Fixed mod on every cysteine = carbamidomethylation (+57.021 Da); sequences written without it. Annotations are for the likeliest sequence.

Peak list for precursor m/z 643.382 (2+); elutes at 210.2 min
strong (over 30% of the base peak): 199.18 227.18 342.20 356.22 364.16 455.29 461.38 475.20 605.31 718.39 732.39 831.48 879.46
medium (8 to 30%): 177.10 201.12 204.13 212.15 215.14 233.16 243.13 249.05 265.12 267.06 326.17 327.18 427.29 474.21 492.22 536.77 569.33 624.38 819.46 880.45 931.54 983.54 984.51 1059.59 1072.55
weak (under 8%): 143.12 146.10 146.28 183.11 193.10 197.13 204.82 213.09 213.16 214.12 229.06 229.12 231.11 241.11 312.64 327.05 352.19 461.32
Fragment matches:
a2: 199.18
internal-EV-CO: 201.12
y2: 204.13
internal-VI: 213.16
internal-LE-CO: 215.14
b2: 227.18
internal-EV: 229.12
internal-LE: 243.13
internal-LEV: 342.20
b3: 356.22
y3: 364.16
a4: 427.29
b4: 455.29
y4-H2O: 474.21
y4-NH3: 475.20
y4: 492.22
y5: 605.31
y6: 718.39
y7: 831.48
y9: 1059.59
Proposed peptide: LLEVIILQCKG [secure]
Molecular formula: C58H104N14O16S | Calculated monoisotopic mass: 1284.7475 Da | Order not fixed by the main ion series: K10-G11

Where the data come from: This sample is of Homo sapiens origin. Experimental condition: strain: U2OS; material: whole cell lysate; method: SILAC (light vs heavy arginine), Q Exactive Top10 DDA. Peptide fragmentation: HCD.